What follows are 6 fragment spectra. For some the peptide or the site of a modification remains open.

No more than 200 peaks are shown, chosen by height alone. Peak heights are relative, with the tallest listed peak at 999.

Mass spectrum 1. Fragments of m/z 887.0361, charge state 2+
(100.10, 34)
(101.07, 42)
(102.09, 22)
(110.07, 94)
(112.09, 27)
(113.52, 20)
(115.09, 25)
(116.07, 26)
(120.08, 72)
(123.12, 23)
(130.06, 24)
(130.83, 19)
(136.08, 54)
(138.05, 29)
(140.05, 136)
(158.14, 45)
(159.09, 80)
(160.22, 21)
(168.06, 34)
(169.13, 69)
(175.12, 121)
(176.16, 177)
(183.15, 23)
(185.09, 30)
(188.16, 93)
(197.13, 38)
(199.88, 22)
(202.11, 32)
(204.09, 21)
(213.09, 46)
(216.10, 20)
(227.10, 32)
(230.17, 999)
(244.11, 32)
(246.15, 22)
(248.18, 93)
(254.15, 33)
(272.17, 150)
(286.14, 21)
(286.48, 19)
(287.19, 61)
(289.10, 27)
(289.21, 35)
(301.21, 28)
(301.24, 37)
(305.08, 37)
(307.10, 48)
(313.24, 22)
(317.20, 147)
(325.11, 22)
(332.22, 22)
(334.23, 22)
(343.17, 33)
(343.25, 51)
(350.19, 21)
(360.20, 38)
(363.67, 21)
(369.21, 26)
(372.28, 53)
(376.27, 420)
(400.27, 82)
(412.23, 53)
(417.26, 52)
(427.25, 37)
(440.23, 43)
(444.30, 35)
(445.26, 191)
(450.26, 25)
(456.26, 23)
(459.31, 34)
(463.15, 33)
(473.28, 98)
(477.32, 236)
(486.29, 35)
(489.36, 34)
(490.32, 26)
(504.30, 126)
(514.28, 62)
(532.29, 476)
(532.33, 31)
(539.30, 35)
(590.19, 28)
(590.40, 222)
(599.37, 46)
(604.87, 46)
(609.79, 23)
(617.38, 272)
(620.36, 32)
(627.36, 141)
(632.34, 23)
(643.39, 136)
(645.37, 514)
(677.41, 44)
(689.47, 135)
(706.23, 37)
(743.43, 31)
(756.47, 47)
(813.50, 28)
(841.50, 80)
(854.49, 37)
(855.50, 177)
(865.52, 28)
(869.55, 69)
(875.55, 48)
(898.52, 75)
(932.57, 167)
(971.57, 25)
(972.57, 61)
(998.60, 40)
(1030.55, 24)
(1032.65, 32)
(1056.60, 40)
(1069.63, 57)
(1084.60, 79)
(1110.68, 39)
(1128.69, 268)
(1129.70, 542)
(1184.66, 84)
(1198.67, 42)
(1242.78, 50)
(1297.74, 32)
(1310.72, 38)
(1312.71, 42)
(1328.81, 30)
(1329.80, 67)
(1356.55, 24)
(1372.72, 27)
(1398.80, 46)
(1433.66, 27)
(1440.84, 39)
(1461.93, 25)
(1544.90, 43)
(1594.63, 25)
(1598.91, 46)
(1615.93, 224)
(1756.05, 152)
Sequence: [TMT6plex]-SQSLPVGWVLTK[TMT6plex] 0.99
Fragment ions: 376.27 is y1, 477.32 is y2, 590.40 is y3, 689.47 is y4, 875.55 is y5, 932.57 is y6, 1128.69 is y8, 1328.81 is y10, 317.20 is b1, 445.26 is b2, 532.29 is b3, 645.37 is b4, 841.50 is b6, 898.52 is b7, 1084.60 is b8, 459.31 is y2-H2O, 1110.68 is y8-H2O, 427.25 is b2-H2O, 514.28 is b3-H2O, 627.36 is b4-H2O, 289.21 is a1, 417.26 is a2, 504.30 is a3, 617.38 is a4, 813.50 is a6, 1056.60 is a8, 254.15 is int. PVG, 343.17 is int. VGW, 440.23 is int. PVGW, 456.26 is int. GWVL, 539.30 is int. PVGWV, 101.07 is Q immonium, 159.09 is W immonium, 230.17 is intact tag

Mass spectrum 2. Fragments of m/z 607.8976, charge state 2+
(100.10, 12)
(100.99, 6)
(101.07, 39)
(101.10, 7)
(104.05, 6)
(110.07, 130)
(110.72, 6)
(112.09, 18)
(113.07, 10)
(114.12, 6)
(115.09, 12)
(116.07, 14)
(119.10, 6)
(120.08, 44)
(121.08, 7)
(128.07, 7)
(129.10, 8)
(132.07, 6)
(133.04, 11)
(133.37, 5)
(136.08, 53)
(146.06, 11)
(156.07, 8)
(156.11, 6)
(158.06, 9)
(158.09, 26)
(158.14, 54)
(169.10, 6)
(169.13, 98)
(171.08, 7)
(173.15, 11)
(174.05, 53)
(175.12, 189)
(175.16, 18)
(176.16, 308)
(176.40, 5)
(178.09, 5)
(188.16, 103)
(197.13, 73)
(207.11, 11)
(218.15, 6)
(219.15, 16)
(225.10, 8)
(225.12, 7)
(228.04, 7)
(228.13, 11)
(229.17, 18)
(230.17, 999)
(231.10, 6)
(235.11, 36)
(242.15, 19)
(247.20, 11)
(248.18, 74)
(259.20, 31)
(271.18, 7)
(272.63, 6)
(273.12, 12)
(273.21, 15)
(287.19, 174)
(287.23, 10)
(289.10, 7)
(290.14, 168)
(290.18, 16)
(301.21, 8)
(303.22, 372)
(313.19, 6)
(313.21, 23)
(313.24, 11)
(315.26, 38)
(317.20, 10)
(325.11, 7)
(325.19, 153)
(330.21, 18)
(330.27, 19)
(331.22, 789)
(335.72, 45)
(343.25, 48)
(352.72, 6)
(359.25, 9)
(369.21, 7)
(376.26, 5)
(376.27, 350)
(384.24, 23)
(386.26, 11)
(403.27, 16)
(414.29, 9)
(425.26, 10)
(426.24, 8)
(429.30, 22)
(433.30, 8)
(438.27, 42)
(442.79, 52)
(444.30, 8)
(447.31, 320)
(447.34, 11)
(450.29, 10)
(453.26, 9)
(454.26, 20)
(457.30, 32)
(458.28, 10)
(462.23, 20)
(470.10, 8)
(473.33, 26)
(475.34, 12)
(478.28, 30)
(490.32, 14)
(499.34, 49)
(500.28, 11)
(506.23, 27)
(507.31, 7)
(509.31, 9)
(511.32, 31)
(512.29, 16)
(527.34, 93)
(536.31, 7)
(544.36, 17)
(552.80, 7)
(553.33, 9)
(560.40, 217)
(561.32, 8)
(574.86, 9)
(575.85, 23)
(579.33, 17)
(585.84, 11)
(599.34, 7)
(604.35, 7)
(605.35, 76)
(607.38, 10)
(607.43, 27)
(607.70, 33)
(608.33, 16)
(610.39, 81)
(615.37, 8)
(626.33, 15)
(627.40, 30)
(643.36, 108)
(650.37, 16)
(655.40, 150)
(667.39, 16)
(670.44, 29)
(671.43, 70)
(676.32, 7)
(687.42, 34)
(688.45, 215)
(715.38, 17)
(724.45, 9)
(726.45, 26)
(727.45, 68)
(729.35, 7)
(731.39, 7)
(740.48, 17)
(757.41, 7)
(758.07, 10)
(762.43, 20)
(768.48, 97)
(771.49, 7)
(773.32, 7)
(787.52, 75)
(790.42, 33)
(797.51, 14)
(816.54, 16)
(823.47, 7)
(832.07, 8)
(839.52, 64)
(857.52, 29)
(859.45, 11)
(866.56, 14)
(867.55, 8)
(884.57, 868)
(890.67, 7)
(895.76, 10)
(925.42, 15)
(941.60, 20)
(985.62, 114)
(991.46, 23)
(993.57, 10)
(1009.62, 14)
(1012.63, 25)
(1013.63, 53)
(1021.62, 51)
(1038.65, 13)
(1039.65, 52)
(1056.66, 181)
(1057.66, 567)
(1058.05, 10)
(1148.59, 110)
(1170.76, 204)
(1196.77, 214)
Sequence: [TMT6plex]-TPVQLAK[TMT6plex] 0.95
Fragment ions: 376.27 is y1, 447.31 is y2, 560.40 is y3, 688.45 is y4, 787.52 is y5, 884.57 is y6, 442.79 is y6²⁺, 331.22 is b1, 527.34 is b3, 655.40 is b4, 768.48 is b5, 839.52 is b6, 359.25 is y1-NH3, 429.30 is y2-H2O, 670.44 is y4-H2O, 671.43 is y4-NH3, 867.55 is y6-NH3, 303.22 is a1, 499.34 is a3, 627.40 is a4, 740.48 is a5, 313.19 is int. QLA, 325.19 is int. PVQ, 438.27 is int. PVQL, 509.31 is int. PVQLA, 101.07 is Q immonium, 230.17 is intact tag

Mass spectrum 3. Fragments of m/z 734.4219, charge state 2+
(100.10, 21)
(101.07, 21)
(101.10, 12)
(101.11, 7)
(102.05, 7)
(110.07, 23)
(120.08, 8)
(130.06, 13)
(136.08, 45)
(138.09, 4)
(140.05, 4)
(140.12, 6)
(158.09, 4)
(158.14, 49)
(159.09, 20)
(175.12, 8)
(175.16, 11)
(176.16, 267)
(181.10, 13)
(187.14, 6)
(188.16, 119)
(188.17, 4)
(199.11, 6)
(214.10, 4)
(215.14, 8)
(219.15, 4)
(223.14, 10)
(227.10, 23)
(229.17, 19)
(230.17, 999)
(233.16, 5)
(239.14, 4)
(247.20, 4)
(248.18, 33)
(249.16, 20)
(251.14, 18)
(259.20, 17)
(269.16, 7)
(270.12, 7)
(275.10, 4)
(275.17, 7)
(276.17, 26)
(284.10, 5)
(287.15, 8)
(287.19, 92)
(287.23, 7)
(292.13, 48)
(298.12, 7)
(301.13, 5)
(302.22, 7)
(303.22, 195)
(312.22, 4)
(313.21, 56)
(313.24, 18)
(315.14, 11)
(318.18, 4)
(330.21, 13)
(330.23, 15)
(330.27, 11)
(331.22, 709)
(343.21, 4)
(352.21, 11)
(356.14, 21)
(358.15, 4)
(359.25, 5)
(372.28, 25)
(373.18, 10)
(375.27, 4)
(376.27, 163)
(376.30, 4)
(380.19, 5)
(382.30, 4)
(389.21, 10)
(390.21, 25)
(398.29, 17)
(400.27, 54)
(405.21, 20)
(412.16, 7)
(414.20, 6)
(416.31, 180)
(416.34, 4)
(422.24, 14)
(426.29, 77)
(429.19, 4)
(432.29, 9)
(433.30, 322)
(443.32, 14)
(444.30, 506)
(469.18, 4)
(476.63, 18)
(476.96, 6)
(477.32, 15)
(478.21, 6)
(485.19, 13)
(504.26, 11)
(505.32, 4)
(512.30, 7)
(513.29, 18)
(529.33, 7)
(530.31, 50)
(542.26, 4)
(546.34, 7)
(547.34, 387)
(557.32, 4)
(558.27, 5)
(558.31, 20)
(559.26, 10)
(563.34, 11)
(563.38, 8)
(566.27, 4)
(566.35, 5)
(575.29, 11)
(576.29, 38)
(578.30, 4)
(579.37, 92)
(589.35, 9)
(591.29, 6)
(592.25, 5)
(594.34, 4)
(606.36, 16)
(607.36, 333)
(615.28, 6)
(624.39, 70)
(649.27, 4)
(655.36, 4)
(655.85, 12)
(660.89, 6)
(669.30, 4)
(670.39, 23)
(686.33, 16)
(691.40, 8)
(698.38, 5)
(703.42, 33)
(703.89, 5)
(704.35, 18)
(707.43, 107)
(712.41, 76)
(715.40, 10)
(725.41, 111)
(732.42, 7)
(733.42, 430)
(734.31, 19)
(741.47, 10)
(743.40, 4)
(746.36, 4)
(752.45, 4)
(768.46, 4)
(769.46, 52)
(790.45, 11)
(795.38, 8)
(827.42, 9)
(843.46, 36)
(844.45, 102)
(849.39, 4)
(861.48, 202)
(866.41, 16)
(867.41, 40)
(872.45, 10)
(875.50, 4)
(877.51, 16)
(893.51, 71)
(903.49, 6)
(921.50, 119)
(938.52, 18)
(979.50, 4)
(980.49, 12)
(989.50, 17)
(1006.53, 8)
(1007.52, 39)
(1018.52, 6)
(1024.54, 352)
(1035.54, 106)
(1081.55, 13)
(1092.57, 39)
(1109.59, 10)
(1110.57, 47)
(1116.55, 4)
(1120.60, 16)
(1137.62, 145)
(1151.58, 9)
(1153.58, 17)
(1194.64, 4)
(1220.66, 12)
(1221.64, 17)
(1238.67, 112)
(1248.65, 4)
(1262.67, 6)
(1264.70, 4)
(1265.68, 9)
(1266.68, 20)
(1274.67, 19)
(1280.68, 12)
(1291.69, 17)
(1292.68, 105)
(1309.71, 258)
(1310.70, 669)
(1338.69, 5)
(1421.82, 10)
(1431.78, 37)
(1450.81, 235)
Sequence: [TMT6plex]-TIYQWNGK[TMT6plex] 0.85 / none of these 0.15
Fragment ions: 376.27 is y1, 433.30 is y2, 547.34 is y3, 861.48 is y5, 1024.54 is y6, 1137.62 is y7, 331.22 is b1, 444.30 is b2, 607.36 is b3, 921.50 is b5, 1035.54 is b6, 1092.57 is b7, 359.25 is y1-NH3, 529.33 is y3-H2O, 530.31 is y3-NH3, 715.40 is y4-H2O, 844.45 is y5-NH3, 1007.52 is y6-NH3, 504.26 is y6-NH3²⁺, 1120.60 is y7-NH3, 426.29 is b2-H2O, 589.35 is b3-H2O, 903.49 is b5-H2O, 1018.52 is b6-NH3, 303.22 is a1, 416.31 is a2, 579.37 is a3, 893.51 is a5, 725.41 is parent-H2O²⁺, 287.15 is int. QW-CO, 292.13 is int. YQ, 301.13 is int. WN, 315.14 is int. QW, 358.15 is int. WNG, 405.21 is int. IYQ, 429.19 is int. QWN, 478.21 is int. YQW, 591.29 is int. IYQW, 592.25 is int. YQWN, 101.07 is Q immonium, 136.08 is Y immonium, 159.09 is W immonium, 230.17 is intact tag

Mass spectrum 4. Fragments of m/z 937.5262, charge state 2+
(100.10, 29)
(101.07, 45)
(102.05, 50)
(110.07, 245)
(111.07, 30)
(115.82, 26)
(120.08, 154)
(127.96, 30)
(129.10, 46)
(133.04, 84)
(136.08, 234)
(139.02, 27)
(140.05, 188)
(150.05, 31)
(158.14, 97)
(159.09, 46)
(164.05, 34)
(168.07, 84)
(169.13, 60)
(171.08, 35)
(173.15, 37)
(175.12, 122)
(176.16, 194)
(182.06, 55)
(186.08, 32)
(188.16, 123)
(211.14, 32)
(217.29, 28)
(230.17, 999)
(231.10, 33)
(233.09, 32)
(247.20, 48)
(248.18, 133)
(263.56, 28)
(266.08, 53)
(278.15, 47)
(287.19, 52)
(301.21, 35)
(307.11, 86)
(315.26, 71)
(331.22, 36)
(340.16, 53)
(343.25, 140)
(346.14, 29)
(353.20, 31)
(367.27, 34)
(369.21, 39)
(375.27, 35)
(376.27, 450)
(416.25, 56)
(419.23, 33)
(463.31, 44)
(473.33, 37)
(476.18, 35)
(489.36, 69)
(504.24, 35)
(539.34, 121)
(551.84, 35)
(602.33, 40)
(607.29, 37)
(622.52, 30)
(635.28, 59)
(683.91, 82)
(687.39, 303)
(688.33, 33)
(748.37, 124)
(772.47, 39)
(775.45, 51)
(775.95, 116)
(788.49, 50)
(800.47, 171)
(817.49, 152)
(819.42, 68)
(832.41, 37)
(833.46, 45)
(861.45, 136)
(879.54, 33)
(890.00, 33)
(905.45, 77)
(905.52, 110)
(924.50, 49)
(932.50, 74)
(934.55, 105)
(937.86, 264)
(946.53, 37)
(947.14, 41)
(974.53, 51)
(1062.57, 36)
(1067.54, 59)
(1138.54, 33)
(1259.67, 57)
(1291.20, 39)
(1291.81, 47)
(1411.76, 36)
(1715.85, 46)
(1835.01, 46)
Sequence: unknown

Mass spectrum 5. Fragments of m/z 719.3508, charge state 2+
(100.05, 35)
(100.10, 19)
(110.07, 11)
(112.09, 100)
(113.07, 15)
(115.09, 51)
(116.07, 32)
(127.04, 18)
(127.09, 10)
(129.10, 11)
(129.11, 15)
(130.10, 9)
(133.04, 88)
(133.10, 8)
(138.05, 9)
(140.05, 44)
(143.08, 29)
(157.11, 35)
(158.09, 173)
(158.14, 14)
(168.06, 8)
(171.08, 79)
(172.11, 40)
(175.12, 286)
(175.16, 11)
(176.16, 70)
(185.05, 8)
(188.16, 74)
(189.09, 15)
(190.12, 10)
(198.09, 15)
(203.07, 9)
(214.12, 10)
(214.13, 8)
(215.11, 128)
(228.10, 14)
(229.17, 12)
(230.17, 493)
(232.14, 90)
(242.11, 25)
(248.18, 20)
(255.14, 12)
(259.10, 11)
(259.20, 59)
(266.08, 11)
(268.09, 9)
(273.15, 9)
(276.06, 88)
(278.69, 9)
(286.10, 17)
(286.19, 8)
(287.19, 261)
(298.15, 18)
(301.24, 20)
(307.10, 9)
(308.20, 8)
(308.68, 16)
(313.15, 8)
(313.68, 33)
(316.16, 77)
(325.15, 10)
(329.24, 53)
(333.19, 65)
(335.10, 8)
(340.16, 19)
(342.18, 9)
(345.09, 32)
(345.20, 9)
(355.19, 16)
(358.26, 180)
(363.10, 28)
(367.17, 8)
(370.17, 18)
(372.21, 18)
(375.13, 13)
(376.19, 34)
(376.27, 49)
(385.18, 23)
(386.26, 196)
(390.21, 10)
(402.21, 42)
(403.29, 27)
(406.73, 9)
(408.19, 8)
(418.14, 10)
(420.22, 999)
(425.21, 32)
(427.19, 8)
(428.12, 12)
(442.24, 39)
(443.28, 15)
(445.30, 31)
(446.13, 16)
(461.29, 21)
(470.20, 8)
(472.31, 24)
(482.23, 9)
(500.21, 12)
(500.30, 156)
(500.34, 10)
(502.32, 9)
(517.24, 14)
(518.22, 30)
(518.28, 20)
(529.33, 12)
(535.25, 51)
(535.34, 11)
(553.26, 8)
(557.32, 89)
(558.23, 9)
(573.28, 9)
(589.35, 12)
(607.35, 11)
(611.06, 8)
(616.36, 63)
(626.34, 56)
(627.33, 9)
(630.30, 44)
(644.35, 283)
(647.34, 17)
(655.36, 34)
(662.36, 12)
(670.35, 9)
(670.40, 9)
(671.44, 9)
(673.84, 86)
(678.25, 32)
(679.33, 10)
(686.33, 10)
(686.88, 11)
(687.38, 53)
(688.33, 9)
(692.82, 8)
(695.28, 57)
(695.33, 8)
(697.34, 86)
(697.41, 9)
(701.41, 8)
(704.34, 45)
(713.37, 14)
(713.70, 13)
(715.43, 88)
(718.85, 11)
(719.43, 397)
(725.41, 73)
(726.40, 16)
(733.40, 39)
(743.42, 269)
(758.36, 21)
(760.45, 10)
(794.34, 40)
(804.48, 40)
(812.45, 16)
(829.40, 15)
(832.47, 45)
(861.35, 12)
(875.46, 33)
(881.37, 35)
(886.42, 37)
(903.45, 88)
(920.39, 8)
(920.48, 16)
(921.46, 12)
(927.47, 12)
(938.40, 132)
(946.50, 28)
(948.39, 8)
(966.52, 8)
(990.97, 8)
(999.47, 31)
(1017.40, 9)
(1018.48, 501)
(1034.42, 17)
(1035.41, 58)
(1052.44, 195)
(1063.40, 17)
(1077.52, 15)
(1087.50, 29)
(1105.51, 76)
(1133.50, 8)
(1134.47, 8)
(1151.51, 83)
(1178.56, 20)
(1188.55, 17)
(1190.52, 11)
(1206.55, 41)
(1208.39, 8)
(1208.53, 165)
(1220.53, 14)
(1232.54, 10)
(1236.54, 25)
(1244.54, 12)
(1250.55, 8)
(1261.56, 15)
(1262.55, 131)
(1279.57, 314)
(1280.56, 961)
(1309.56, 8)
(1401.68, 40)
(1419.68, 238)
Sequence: no reliable match

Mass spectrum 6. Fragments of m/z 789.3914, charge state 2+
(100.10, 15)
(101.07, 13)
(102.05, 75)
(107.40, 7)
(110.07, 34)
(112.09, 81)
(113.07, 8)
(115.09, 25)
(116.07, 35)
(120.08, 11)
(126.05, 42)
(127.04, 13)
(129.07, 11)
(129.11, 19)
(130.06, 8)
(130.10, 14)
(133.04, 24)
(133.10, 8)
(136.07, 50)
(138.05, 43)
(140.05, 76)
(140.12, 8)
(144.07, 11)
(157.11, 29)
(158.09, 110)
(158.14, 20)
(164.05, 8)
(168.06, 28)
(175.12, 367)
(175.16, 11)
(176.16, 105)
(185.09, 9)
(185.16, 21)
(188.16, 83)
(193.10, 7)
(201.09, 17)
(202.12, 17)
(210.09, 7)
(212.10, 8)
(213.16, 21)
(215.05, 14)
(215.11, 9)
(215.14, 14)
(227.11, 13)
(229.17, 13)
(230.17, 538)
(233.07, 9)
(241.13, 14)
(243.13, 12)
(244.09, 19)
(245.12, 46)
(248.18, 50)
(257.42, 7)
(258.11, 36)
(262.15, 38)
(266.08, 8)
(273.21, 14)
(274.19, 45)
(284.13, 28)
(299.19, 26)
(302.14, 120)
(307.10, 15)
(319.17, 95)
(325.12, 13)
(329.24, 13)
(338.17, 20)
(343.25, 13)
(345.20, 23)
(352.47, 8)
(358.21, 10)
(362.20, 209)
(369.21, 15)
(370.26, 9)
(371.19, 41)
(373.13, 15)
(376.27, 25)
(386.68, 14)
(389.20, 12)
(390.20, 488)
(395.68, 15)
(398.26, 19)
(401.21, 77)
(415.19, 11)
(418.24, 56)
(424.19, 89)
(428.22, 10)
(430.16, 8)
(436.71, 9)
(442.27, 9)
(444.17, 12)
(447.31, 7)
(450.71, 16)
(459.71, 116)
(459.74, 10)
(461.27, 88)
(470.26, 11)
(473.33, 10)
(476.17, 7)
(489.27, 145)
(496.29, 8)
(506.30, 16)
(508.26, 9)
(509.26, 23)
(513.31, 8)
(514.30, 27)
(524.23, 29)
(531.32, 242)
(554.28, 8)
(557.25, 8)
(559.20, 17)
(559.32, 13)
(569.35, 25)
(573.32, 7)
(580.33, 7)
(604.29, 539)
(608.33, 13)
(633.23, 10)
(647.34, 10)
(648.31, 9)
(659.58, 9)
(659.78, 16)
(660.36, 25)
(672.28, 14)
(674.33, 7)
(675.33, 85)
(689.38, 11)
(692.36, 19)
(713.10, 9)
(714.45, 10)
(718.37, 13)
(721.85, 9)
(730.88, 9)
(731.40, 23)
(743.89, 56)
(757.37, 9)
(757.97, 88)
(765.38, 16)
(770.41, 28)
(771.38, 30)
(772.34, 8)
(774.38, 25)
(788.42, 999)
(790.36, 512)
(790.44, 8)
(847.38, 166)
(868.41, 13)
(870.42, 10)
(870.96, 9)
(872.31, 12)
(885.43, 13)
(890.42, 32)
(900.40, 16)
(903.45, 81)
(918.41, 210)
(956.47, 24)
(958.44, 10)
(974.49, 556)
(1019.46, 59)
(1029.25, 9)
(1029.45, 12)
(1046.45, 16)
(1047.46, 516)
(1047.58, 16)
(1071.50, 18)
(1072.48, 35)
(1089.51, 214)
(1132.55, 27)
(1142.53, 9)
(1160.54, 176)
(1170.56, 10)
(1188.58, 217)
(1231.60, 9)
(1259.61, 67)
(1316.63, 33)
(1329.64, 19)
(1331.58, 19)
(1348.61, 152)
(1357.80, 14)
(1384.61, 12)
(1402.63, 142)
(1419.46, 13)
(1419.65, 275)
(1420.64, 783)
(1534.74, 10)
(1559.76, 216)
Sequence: unknown

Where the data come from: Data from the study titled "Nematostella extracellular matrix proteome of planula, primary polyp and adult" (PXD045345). The sample under study is from Nematostella vectensis. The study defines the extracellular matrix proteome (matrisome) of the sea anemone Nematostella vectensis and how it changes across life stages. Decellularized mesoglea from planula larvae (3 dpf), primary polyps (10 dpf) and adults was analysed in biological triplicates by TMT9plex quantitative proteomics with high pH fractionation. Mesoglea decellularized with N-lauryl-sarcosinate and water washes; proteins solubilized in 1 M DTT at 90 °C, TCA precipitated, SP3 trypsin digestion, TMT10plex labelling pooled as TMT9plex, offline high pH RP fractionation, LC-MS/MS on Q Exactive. enzyme=trypsin. Measured on Q Exactive.